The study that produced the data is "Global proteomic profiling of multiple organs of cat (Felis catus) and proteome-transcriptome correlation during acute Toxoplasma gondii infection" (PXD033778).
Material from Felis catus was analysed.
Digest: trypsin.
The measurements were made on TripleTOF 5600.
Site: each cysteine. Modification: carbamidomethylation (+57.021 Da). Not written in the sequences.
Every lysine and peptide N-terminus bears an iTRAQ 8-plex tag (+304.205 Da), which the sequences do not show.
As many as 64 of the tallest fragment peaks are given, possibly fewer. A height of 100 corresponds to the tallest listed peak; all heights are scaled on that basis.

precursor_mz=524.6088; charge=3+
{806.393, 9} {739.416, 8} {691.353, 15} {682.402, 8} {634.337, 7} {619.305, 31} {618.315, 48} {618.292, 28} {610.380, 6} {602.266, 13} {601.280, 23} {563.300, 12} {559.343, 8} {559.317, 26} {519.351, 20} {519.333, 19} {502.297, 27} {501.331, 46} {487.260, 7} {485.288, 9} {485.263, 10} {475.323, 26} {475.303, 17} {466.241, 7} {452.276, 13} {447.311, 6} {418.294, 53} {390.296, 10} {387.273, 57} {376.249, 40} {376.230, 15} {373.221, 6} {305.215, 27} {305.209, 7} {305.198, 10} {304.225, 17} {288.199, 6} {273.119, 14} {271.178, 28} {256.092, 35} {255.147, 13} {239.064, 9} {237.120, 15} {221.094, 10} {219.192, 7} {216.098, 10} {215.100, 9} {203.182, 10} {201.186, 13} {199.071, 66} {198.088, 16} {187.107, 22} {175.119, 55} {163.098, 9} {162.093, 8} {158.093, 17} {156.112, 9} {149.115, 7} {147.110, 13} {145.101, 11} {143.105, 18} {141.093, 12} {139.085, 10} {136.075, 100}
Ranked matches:
  AVYENGFNTPR, probability 99%
Modified residues: only the fixed ones | Molecular formula: C63[13C]7H106N19[15N]O21 | Calculated monoisotopic mass: 1570.8047 Da | Matched intensity: 26% | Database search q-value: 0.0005 | From protein: Peroxidasin (PXDN, A0ABI7VQP0) | Precursor neutral mass: 1570.805 Da
Assigned peaks: 175.119 (y(1)), 373.221 (y(3)), 487.260 (y(4)), 634.337 (y(5)), 691.353 (y(6)), 376.249 (b(1)), 475.323 (b(2)), 158.093 (y(1)-NH3), 255.147 (y(2)-NH3), 610.380 (a(3)), 136.075 (Imm-Y), 305.215 (tag ion)